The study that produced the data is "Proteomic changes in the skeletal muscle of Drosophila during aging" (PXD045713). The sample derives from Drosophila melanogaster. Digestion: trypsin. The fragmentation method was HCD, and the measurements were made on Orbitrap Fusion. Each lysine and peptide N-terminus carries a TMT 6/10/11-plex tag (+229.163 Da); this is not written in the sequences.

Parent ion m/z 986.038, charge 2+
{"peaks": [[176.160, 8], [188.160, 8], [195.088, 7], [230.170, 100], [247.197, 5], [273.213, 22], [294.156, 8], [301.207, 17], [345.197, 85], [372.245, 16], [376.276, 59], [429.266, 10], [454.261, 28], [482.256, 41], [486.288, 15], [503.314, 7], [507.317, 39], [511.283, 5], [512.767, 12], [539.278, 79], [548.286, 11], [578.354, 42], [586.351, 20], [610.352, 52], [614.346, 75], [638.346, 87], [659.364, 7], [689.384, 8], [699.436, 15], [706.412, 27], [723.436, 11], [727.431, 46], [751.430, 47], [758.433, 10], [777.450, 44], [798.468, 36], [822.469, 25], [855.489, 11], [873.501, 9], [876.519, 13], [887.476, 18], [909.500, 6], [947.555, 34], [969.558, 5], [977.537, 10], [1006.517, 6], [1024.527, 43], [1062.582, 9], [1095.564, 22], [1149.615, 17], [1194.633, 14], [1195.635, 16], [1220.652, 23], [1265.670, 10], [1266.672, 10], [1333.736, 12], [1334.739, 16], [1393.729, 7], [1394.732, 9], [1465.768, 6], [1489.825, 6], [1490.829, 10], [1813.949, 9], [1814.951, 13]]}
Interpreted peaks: 376.28 (y1 +K), 507.32 (y2 +M), 578.35 (y3 +A), 706.41 (y4 +Q), 777.45 (y5 +A), 876.52 (y6 +V), 947.56 (y7 +A), 1062.58 (y8 +D), 1149.62 (y9 +S), 1220.65 (y10 +A), 1333.74 (y11 +I), 1489.83 (y13 +GV), 345.20 (b1 +D), 482.26 (b2 +H), 539.28 (b3 +G), 638.35 (b4 +V), 751.43 (b5 +I), 822.47 (b6 +A), 909.50 (b7 +S), 1024.53 (b8 +D), 512.77 (b8²⁺), 1095.56 (b9 +A), 548.29 (b9²⁺), 1194.63 (b10 +V), 1265.67 (b11 +A), 1393.73 (b12 +Q), 689.38 (y4-NH3), 1006.52 (b8-H2O), 454.26 (a2), 511.28 (a3), 610.35 (a4), 723.44 (a5), 977.54 (precursor-NH3²⁺), 195.09 (internal-HG), 294.16 (internal-HGV), 230.17 (whole tag), 1195.64 (b10 iso1), 1266.67 (b11 iso1), 1334.74 (y11 iso1), 1394.73 (b12 iso1)
Candidate peptides:
* DHGVIASDAVAQAMK: 99%
Modified residues: only the fixed ones
Elemental formula: C79[13C]8H145N21[15N]2O26S
Explained intensity: 73%
Bonds covered: 14 of 14
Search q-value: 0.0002
Protein: Protein-L-isoaspartate(D-aspartate) O-methyltransferase (Pcmt, Q27869)
Position in protein: 19-33